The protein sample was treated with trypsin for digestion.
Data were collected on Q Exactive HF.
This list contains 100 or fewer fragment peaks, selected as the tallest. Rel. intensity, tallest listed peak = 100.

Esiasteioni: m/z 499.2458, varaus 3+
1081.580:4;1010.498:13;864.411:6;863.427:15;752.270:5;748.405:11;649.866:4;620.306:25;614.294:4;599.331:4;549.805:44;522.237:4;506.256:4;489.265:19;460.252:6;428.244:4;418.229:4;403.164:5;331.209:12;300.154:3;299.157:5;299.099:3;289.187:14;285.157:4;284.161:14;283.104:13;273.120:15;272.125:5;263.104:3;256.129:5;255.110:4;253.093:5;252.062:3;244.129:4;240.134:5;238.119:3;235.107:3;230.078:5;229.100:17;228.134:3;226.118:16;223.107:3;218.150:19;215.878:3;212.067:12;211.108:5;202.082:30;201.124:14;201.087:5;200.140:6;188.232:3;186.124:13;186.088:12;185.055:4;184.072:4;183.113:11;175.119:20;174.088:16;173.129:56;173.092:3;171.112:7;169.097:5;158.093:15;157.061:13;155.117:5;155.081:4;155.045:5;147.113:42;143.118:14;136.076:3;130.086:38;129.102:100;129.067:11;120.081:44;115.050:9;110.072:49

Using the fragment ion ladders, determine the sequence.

Neutral mass 1494.716 Da (precursor m/z 499.2458, 3+).

The y series is read from the C-terminus and starts from water plus a proton (19.018):
y1 147.113: +128.095 = K
y2 218.150: +71.037 = A
y3 289.187: +71.037 = A
y4 418.229: +129.042 = E
y5 489.265: +71.036 = A
y6 620.306: +131.041 = M
y7 748.405: +128.099 = K
y8 863.427: +115.022 = D
y9 1010.498: +147.071 = F
End of the y ladder to MH+: 485.22 = an unresolved gap

From these steps alone: {485.22}FDKMAEAAK.

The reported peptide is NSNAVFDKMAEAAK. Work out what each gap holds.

NSNAV weighs 485.223, for the gap of 485.22.
Calculated mass 1494.714 Da; observed 1494.716 Da.

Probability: 98%
Peak identities:
  147.113 y1
  218.150 y2
  289.187 y3
  418.229 y4
  489.265 y5
  620.306 y6
  748.405 y7
  863.427 y8
  1010.498 y9
  202.082 b2
  129.102 y1-H2O
  130.086 y1-NH3
  200.140 y2-H2O
  201.124 y2-NH3
  184.072 b2-H2O
  185.055 b2-NH3
  299.099 b3-NH3
  174.088 a2
  255.110 int(SNA-H2O)
  272.125 int(AEA)
  273.120 int(SNA)
  285.157 int(NAV)
  403.164 int(MAEA)
  522.237 int(FDKM)
  120.081 imm(F)